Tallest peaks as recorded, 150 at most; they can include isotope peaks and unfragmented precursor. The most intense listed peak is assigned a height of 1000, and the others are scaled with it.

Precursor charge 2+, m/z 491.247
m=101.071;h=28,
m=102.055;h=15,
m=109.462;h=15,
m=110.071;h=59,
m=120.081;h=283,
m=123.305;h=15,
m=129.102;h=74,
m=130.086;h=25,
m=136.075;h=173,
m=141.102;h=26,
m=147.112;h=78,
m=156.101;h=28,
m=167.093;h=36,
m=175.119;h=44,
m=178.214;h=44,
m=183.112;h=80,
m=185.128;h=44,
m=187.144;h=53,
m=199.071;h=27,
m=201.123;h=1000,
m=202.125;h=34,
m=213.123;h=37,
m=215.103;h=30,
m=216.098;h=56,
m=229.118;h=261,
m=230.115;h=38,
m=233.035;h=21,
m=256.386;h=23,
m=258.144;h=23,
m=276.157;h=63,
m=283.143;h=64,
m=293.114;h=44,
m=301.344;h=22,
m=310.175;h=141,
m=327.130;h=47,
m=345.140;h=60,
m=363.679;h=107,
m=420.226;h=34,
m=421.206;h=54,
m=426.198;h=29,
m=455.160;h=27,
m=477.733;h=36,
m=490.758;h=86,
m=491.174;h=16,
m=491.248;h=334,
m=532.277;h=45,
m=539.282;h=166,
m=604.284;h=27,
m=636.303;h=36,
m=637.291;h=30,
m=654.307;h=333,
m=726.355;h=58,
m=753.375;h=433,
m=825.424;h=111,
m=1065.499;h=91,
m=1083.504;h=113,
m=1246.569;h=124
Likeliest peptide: DLVDTQYK (0.98)
Mods: none | Chemical formula: C43H68N10O16 | Calculated monoisotopic mass: 980.4815 Da | Intensity explained: 63% | Bond coverage: 5 of 7 | Neutral mass: 980.479 Da | Residues the ladder does not order: D1-L2, T5-Q6
Peak annotations:
147.11  y1
310.18  y2
539.28  y4
654.31  y5
753.38  y6
229.12  b2
129.10  y1-H2O
130.09  y1-NH3
420.23  y3-H2O
421.21  y3-NH3
636.30  y5-H2O
201.12  a2
491.25  precursor++
215.10  internal VD
230.12  internal TQ
327.13  internal DTQ-H2O
345.14  internal DTQ
101.07  Imm-Q
136.08  Imm-Y
202.13  a2 M+1

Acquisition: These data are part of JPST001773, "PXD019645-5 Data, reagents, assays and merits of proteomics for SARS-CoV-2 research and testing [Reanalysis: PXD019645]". Protein cleavage by trypsin. Spectra from Orbitrap Fusion Lumos.